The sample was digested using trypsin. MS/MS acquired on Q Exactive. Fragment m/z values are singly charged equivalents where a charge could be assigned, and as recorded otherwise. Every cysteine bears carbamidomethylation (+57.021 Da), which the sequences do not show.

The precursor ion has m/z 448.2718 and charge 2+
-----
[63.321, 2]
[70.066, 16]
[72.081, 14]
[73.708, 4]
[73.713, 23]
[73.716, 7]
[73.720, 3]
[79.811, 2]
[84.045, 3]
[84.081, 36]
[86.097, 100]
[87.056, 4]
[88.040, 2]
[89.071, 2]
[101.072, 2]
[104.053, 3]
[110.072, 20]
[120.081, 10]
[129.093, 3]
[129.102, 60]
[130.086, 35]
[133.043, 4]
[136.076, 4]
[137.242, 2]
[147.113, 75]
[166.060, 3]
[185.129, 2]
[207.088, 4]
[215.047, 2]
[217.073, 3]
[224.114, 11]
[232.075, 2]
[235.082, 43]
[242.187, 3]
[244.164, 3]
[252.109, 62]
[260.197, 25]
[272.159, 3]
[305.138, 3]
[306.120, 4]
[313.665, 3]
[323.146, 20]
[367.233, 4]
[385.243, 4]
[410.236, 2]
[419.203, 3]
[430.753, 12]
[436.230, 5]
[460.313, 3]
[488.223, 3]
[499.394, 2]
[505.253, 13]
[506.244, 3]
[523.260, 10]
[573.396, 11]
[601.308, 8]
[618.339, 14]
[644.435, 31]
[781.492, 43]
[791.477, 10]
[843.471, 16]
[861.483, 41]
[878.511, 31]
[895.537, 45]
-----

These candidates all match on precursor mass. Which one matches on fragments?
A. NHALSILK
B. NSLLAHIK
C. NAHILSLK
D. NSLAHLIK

The peptide is NHALSILK (A).

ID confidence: very high
What each peak is: imm K-NH3 at 84.081, imm L/I at 86.097, a1 at 87.056, imm H at 110.072, y1-H2O at 129.102, y1-NH3 at 130.086, y1 at 147.113, AL internal at 185.129, a2 at 224.114, b2-NH3 at 235.082, y2-H2O at 242.187, b2 at 252.109, y2 at 260.197, ALS internal at 272.159, b3-H2O at 305.138, b3-NH3 at 306.120, b3 at 323.146, ALSI internal at 385.243, b4-NH3 at 419.203, b4 at 436.230, y4 at 460.313, b5-H2O at 505.253, b5 at 523.260, y5 at 573.396, b6-H2O at 618.339, y6 at 644.435, y7 at 781.492, precursor at 895.537